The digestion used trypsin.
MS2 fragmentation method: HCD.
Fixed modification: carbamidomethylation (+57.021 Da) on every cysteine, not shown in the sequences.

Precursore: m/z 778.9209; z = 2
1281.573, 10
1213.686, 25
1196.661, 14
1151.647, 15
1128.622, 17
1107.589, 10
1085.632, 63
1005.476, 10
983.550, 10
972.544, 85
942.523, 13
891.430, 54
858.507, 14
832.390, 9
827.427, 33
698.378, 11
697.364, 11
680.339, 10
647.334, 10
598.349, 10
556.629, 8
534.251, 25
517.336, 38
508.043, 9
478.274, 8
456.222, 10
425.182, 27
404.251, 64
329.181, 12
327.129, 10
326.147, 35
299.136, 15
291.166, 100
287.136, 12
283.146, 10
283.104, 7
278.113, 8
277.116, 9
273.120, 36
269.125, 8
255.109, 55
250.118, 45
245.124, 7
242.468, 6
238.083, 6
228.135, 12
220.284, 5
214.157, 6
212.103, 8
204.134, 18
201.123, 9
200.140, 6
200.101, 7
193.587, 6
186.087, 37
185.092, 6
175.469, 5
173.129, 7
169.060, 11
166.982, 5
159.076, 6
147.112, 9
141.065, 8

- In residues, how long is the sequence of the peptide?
  It contains 15 residues.

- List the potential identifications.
  1) ANSAQLNNNLLLSGK: 99%

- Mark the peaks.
  147.11 (y_1); 204.13 (y_2); 291.17 (y_3); 404.25 (y_4); 517.34 (y_5); 858.51 (y_8); 972.54 (y_9); 1085.63 (y_10); 1213.69 (y_11); 186.09 (b_2); 273.12 (b_3); 1196.66 (y_11-NH3); 598.35 (y_11-H2O++); 169.06 (b_2-NH3); 255.11 (b_3-H2O); 326.15 (b_4-H2O); 327.13 (b_4-NH3); 245.12 (a_3); 141.07 (internal SA-H2O); 159.08 (internal SA); 173.13 (internal LS-CO); 200.10 (internal AQ); 200.14 (internal LN-CO); 201.12 (internal LS); 228.14 (internal LN); 269.13 (internal SAQ-H2O); 287.14 (internal SAQ); 456.22 (internal LNNN)

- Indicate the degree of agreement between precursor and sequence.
  theoretical_mz=778.9232; error=-2.9 ppm.

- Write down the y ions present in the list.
  y1, y2, y3, y4, y5, y8, y9, y10 and y11.